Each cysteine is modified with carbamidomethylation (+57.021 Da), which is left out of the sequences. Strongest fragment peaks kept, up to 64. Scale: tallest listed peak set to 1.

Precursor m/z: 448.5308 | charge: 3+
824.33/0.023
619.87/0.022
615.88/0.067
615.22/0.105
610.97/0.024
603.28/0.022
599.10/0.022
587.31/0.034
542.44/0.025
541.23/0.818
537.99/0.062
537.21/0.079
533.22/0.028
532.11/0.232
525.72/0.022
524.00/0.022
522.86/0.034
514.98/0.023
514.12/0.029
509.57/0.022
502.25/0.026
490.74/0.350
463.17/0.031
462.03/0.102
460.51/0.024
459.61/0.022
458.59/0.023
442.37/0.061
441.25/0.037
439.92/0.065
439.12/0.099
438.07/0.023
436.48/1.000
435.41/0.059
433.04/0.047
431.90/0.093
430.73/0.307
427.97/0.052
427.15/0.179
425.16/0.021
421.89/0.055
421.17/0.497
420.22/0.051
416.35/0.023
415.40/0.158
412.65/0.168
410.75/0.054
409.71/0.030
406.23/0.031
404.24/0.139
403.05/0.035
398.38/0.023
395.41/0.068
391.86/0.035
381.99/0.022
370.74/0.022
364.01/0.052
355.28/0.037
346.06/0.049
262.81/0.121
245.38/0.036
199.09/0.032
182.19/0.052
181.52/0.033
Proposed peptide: DM(ox)TGVGM(ox)MDAKR 75%; DM(ox)TGVGMM(ox)DAKR 25%
Positional isomers that this scan does not fully resolve.
Protein match: Elongation factor Ts (tsf, A0A2T5IK99) | Organism: Trichococcus patagoniensis
Peak assignments, assuming the first: b2 at 262.81, b3 at 364.01, y7^2+ at 412.65, b4 at 421.17, y8^2+ at 462.03, y9^2+ at 490.74, y10-18^2+ at 532.11, y10^2+ at 541.23, y11^2+ at 615.22, y7 at 824.33

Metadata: Organism(s): Trichococcus patagoniensis. Proteins were proteolysed with trypsin. Instrument used: LTQ Orbitrap. Fragmentation used: CID. MS2 resolution: low (0.5 m/z tolerance).